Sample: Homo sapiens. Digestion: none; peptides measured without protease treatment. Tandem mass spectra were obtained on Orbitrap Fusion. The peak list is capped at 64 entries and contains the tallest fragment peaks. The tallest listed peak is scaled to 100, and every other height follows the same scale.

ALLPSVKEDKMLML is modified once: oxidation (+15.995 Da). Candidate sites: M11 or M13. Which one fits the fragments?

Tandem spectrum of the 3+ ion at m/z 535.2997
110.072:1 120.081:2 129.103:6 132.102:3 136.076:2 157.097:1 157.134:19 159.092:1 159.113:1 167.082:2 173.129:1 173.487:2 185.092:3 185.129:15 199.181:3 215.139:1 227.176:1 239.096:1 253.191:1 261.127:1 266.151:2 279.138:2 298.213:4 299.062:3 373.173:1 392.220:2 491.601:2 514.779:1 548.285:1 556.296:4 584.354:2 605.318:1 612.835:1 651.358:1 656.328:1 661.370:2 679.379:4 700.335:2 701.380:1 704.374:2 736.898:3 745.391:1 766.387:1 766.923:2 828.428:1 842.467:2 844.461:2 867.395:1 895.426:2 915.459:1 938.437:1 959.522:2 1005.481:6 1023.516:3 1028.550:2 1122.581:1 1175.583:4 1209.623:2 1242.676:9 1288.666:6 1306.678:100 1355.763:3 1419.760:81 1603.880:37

Ion(s) y2 at 279.138 and y3 at 392.220: match for M13, no match for M11. ALLPSVKEDKMLM[+15.9949]L, with M13 as the site.

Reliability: 99%
Fragment annotation: y1 = 132.10 | y2 = 279.14 | y3 = 392.22 | y5 = 651.36 | y6 = 766.39 | y7 = 895.43 | y8 = 1023.52 | y10 = 1209.62 | y10++ = 605.32 | y11 = 1306.68 | y12 = 1419.76 | y13++ = 766.92 | b2 = 185.13 | b3 = 298.21 | b13++ = 736.90 | y2-CH4SO = 215.14 | y2-H2O = 261.13 | y8-CH4SO = 959.52 | y11-CH4SO = 1242.68 | y11-H2O = 1288.67 | y12-CH4SO = 1355.76 | y12-H2O++ = 701.38 | a2 = 157.13 | precursor = 1603.88 | int PS-CO = 157.10 | int PS-H2O = 167.08 | int PS = 185.09 | int LL-CO = 199.18 | int LL = 227.18 | int KED = 373.17 | int PSVKED = 656.33